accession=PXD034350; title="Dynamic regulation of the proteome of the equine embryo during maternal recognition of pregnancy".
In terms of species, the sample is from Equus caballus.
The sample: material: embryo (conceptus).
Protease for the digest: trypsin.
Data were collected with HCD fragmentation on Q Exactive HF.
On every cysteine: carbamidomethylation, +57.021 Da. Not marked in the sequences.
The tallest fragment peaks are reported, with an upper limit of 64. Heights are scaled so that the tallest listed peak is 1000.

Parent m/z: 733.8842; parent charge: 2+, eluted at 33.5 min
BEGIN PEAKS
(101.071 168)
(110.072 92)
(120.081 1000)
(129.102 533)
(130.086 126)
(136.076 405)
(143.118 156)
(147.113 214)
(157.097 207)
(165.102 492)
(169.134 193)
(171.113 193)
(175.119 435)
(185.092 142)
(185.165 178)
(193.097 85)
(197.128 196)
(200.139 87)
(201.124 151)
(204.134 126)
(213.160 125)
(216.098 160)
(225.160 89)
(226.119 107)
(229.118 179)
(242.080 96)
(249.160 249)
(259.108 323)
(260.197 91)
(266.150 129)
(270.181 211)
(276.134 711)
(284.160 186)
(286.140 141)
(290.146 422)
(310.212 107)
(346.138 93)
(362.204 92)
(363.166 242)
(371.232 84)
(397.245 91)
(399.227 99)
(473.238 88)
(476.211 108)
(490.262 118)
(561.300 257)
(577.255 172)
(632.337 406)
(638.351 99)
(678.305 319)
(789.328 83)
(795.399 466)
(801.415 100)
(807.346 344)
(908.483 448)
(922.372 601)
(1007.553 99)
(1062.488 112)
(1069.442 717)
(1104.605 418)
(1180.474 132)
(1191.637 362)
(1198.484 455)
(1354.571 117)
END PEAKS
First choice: FQSPVLYAAQQSK
Match confidence: very high
Mods: none
Calculated monoisotopic mass: 1465.7565 Da
Matched intensity: 47%
Protein: Beta-mannosidase (MANBA, A0A9L0TSA5)
Location: 144-156
Order not fixed by the main ion series: F1-Q2, Q11-S12
Labelled peaks: {"147.113": "y1", "362.204": "y3", "490.262": "y4", "561.300": "y5", "632.337": "y6", "795.399": "y7", "908.483": "y8", "1007.553": "y9", "1104.605": "y10", "1191.637": "y11", "276.134": "b2", "363.166": "b3", "129.102": "y1-H2O", "130.086": "y1-NH3", "473.238": "y4-NH3", "259.108": "b2-NH3", "346.138": "b3-NH3", "266.150": "internal SPV-H2O", "284.160": "internal SPV", "310.212": "internal PVL", "397.245": "internal SPVL", "101.071": "immonium Q", "120.081": "immonium F", "136.076": "immonium Y"}